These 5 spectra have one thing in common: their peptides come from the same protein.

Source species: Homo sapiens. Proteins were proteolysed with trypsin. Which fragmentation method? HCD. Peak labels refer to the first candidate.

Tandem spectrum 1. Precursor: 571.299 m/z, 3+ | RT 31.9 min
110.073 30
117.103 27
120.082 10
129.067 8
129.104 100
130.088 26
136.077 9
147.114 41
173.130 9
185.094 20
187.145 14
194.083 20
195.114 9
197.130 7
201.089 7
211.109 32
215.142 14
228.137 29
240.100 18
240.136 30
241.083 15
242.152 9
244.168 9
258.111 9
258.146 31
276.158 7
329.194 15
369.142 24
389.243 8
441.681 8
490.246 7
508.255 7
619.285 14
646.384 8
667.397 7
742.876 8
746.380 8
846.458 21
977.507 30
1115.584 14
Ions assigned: 147.114 = y1, 276.158 = y2, 389.243 = y3, 646.384 = y5, 846.458 = y7, 977.507 = y8, 742.876 = y12^2, 228.137 = b2, 129.104 = y1-18, 130.088 = y1-17, 258.146 = y2-18, 211.109 = b2-17, 508.255 = int EQLH, 110.073 = immonium H
Hits:
  VQEQLHMAEKELEK: very high, 99%

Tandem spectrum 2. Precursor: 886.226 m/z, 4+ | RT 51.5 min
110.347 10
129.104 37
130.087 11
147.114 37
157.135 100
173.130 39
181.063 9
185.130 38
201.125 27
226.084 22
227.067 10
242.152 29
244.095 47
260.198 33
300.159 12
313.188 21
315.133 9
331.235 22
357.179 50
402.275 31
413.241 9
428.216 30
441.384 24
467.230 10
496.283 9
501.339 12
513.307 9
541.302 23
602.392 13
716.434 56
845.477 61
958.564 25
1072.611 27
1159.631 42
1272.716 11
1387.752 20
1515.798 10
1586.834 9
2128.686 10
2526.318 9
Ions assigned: 147.114 = y1, 260.198 = y2, 331.235 = y3, 402.275 = y4, 501.339 = y5, 602.392 = y6, 716.434 = y7, 845.477 = y8, 958.564 = y9, 1072.611 = y10, 1159.631 = y11, 1272.716 = y12, 1387.752 = y13, 1515.798 = y14, 1586.834 = y15, 185.130 = b2, 313.188 = b3, 428.216 = b4, 541.302 = b5, 129.104 = y1-18, 130.087 = y1-17, 157.135 = a2, 513.307 = a5, 173.130 = int LS-28, 201.125 = int LS, 242.152 = int LQ, 244.095 = int QD, 315.133 = int AQD, 357.179 = int LQD
Hits:
  ALQDLQLDQGNQKDFIKAQDLSNLENTVAALK: very high, 99%

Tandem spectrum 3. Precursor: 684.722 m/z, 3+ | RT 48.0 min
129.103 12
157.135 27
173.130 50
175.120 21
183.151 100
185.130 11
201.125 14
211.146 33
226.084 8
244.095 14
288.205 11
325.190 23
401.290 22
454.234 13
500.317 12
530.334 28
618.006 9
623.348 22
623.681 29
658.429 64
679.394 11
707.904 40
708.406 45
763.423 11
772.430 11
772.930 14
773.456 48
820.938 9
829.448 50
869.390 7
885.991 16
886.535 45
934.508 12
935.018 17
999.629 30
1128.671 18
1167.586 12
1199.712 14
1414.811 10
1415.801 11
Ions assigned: 175.120 = y1, 288.205 = y2, 401.290 = y3, 530.334 = y4, 658.429 = y5, 773.456 = y6, 886.535 = y7, 999.629 = y8, 500.317 = y8^2, 1128.671 = y9, 1199.712 = y10, 679.394 = y12^2, 1414.811 = y13, 707.904 = y13^2, 772.430 = y14^2, 829.448 = y15^2, 885.991 = y16^2, 623.348 = y17^3, 185.130 = b2, 763.423 = y14-18^2, 820.938 = y15-17^2, 157.135 = a2, 183.151 = int PL-28, 211.146 = int PL, 226.084 = int NE-18, 244.095 = int NE, 325.190 = int PLN, 454.234 = int PLNE, 623.681 = y17^3 isotope, 708.406 = y13^2 isotope, 772.930 = y14^2 isotope
Hits:
  LAPLNEGGTAELLN[+0.9840]KEILR: very high, 99%

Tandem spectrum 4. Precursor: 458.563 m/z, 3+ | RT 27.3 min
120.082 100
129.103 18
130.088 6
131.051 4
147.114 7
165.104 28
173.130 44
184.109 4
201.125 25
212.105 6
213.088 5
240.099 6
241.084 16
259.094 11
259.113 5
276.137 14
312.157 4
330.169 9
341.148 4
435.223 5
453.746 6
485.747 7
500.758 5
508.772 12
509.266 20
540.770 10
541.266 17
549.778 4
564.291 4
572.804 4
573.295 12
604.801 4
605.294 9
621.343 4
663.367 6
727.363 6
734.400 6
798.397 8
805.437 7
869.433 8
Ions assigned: 147.114 = y1, 564.291 = y4, 727.363 = y5, 798.397 = y6, 869.433 = y7, 435.223 = y7^2, 485.747 = y8^2, 549.778 = y9^2, 276.137 = b2, 540.770 = b9^2, 129.103 = y1-18, 130.088 = y1-17, 663.367 = y5-64, 734.400 = y6-64, 805.437 = y7-64, 453.746 = y8-64^2, 541.266 = y9-17^2, 604.801 = y10-18^2, 605.294 = y10-17^2, 259.113 = b2-17, 120.082 = immonium F
Hits:
  FQQTAAYRNM[+15.9949]K: very high, 99%

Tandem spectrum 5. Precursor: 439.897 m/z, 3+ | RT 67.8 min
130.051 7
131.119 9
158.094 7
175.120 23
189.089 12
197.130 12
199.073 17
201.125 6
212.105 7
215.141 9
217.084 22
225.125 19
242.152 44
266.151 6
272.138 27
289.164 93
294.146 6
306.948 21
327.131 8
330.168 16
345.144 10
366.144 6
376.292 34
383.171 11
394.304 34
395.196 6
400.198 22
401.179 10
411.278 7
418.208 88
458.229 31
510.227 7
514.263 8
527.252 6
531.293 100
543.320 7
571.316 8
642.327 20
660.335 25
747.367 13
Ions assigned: 175.120 = y1, 289.164 = y2, 418.208 = y3, 531.293 = y4, 266.151 = y4^2, 660.335 = y5, 747.367 = y6, 242.152 = b2, 458.229 = b4, 571.316 = b5, 158.094 = y1-17, 272.138 = y2-17, 400.198 = y3-18, 401.179 = y3-17, 514.263 = y4-17, 642.327 = y5-18, 225.125 = b2-17, 543.320 = a5, 189.089 = int TD-28, 199.073 = int TD-18, 201.125 = int IS, 217.084 = int TD, 327.131 = int QTD-18, 330.168 = int TDI, 345.144 = int QTD
Hits:
  LQTDISELENR: very high, 99%

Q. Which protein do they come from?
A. Leucine zipper transcription factor-like protein 1 (LZTFL1, Q9NQ48).

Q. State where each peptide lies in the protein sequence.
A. LQTDISELENR (98-108), LAPLNEGGTAELLNKEILR (138-156), ALQDLQLDQGNQKDFIKAQDLSNLENTVAALK (188-219), VQEQLHMAEKELEK (250-263), FQQTAAYRNMK (265-275).

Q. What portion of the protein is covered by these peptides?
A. The coverage comes to 87 of 299 residues, or 29%.